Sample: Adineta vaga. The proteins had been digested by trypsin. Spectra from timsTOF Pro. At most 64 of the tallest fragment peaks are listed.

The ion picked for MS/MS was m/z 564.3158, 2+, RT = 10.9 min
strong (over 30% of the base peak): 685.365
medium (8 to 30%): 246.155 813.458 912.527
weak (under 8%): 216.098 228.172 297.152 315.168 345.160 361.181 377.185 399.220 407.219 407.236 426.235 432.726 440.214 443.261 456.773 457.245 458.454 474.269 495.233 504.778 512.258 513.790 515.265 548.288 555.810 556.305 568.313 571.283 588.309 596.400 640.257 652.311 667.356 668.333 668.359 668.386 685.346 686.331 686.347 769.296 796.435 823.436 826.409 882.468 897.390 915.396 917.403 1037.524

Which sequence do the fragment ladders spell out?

The neutral mass is 1126.617 Da for the 2+ precursor at m/z 564.3158.

y ions: C-terminus first, starting mass water plus a proton (19.018):
y2 246.155: +227.137 = possibly A + R, or L/I + N, or Q + V
y3 361.181: +115.026 = D
y4 474.269: +113.088 = L/I
y5 588.309: +114.040 = N
y6 685.365: +97.056 = P
y7 813.458: +128.093 = K
y8 912.527: +99.069 = V
Subtract the last y ion from the whole peptide (MH+): 215.10 = possibly N + T, or Q + S

We read the b series from the N-terminus, starting from a proton (1.007):
b2 216.098: +215.091 = possibly N + T, or Q + S
b3 315.168: +99.070 = V
b4 443.261: +128.093 = K
b(n) 882.468: +439.207 = unidentified residues
From the last b ion to the whole peptide (MH+ - H2O): 227.15 = possibly A + R, or K + V, or L/I + N, or Q + V

These singly charged ions give only part of the sequence: [215.091 Da]VKPNLD[227.137 Da]. Each L may be isoleucine.

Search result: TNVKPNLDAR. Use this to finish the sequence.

- TN: calculated 215.091, observed 215.091
- AR: calculated 227.138, observed 227.137
Its calculated mass is 1126.609 Da, and the precursor gives 1126.617.

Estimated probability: 0.99
Peak identities: [(685.37, "y6"), (813.46, "y7"), (246.16, "y2"), (912.53, "y8"), (216.10, "b2"), (315.17, "b3"), (588.31, "y5"), (407.24, "y7(2+)"), (668.33, "y6-17"), (513.79, "y9(2+)"), (882.47, "b8"), (443.26, "b4"), (426.24, "b4-17"), (667.36, "y6-18"), (474.27, "y4"), (571.28, "y5-17"), (796.44, "y7-17"), (440.21, "int PNLD"), (361.18, "y3"), (456.77, "y8(2+)"), (432.73, "b8-18(2+)"), (457.25, "y4-17"), (228.17, "int VK"), (297.15, "b3-18"), (504.78, "y9-18(2+)")]